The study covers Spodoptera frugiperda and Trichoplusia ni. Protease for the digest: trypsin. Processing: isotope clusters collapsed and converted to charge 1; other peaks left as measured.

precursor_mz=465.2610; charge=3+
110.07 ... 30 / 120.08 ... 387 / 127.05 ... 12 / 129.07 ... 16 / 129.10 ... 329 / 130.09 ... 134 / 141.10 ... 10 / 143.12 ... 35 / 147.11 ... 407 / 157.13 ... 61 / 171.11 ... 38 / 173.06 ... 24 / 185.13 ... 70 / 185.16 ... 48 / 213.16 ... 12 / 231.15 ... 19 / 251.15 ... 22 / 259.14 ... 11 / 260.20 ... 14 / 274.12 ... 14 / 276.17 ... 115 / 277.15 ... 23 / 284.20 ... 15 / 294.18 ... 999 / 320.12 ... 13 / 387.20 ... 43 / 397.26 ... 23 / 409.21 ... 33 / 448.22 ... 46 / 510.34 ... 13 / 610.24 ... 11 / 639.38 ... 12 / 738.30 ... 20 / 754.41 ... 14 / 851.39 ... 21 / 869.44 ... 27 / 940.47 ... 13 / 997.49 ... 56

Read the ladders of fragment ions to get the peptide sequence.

Precursor (3+) at m/z 465.2610: neutral mass 1392.761 Da.

The y series goes from the C-terminus, and its starting value is water plus a proton (19.018):
y1 147.11: +128.09 = K
y2 260.20: +113.09 = L/I
y3 397.26: +137.06 = H
y4 510.34: +113.08 = L/I
y5 639.38: +129.04 = E
y6 754.41: +115.03 = D
y7 869.44: +115.03 = D
y8 940.47: +71.03 = A
y9 997.49: +57.02 = G
MH+ exceeds the last y ion by 396.28, corresponding to a stretch that the mass alone does not identify

b series, N-terminal residue first, counted from a proton (1.007):
b2 185.13: +184.12 = a gap that fits A + L/I (order open)
b3 284.20: +99.07 = V

b 284.20 plus y 997.49 differs from the neutral mass plus two protons by 113.09 = L/I

What the steps support is (184.12 Da)VLGADDELHLK; they leave the rest open. Each L may be isoleucine.

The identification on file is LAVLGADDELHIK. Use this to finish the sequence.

LA accounts for the 184.12 gap (calc. 184.121).
Peptide mass: 1392.761 Da (calculated).

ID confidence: high, 99%
Labelled peaks: 110.07 Imm-H, 129.10 y_1-H2O, 130.09 y_1-NH3, 147.11 y_1, 157.13 a_2, 185.13 b_2, 260.20 y_2, 284.20 b_3, 397.26 y_3, 510.34 y_4, 639.38 y_5, 754.41 y_6, 869.44 y_7, 940.47 y_8, 997.49 y_9